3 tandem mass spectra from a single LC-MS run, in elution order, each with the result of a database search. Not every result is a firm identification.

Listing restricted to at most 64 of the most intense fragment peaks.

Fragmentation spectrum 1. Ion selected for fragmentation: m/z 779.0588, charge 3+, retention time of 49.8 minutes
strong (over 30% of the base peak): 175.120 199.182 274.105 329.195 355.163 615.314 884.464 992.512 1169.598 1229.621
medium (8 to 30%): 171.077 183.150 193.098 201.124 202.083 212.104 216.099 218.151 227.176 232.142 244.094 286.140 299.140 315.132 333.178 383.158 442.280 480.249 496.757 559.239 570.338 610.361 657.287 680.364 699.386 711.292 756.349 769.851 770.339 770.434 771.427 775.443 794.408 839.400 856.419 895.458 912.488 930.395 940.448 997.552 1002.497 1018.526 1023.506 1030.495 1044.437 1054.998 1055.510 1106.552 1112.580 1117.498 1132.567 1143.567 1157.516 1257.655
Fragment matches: {"a2": 199.182, "y9": 992.512, "b12++": 615.314, "b12": 1229.621, "y2": 218.151, "b2": 227.176, "y4": 480.249, "y10": 1106.552, "int GDA": 244.094, "y8": 895.458, "y7": 794.408, "y20++": 1054.998, "y2-NH3": 201.124, "b9": 912.488, "int IGD": 286.140, "y6": 680.364, "y3": 333.178, "int GDAA": 315.132, "y9++": 496.757}
Rank 1: LIGDAAKN(+0.98)QVAM(+15.99)NPTNTVFDAK
Confidence in the match: 70%
Alternatives: LIGDAAKNQ(+0.98)VAM(+15.99)NPTNTVFDAK - 15%
Localization is not certain.
Measured neutral mass: 2334.155 Da

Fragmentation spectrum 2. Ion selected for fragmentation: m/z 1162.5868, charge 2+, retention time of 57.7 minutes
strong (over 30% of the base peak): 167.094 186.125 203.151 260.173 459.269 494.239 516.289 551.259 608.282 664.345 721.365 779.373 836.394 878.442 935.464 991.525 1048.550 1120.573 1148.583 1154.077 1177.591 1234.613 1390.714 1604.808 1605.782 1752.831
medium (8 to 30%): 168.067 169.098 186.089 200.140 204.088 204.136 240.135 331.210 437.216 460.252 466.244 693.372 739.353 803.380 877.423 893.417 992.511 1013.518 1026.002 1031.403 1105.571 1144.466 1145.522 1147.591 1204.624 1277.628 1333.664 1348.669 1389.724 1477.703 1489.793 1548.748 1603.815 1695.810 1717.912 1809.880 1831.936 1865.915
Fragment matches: {"b11": 1177.591, "b8": 878.442, "int EHNI": 494.239, "precursor-NH3++": 1154.077, "b5": 551.259, "b7": 779.373, "b6": 664.345, "b10": 1120.573, "b9": 991.525, "y12": 1333.664, "b4": 437.216, "b14": 1548.748, "b15": 1695.810, "y11": 1204.624}
Rank 1: LGEHNIDVLEGNEQFINAAKI
Confidence in the match: 90%
Error: -9.4 ppm | Measured neutral mass: 2323.159 Da | Termini: one end was not made by the enzyme

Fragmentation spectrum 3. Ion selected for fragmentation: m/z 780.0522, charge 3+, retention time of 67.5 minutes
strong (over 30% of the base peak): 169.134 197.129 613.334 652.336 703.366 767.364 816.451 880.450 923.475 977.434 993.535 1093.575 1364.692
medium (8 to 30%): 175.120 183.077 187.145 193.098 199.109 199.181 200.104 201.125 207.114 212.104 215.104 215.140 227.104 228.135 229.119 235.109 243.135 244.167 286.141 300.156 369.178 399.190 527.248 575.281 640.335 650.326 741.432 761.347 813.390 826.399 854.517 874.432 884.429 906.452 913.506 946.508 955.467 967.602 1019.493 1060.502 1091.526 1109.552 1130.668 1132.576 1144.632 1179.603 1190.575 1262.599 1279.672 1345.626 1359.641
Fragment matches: {"y7": 767.364, "y8": 880.450, "y8-CH4SO": 816.451, "y6": 652.336, "y7-CH4SO": 703.366, "y9": 993.535, "int PTEAQL": 640.335, "a2": 207.114, "y11": 1179.603, "b7": 761.347, "int N(+0.98)AV": 286.141, "int PTEAQ": 527.248, "y2-NH3": 201.125, "b10": 1060.502, "b8": 874.432, "b2": 235.109, "int APTE": 399.190, "int LN(+0.98)A": 300.156, "b13": 1345.626}
Rank 1: YAPTEAQLN(+0.98)AVDALIDSM(+15.99)SLAK
Confidence in the match: 85%
Error: -2.7 ppm | Measured neutral mass: 2337.135 Da

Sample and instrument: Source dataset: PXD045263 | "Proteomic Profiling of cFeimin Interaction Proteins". The sample was sourced from Homo sapiens. Sample conditions: strain: HSkMC; material: skeletal muscle cells; genotype: overexpression of Flag-tagged cFeimin; treatment: adenoviral infection; bait Flag-cFeimin; time: 48 h differentiation; extract: anti-Flag (DYKDDDK) agarose pull-down; fraction: gel region 50-75 kDa. The proteins underwent trypsin digestion. Acquisition details: instrument Orbitrap Fusion, fragmentation HCD.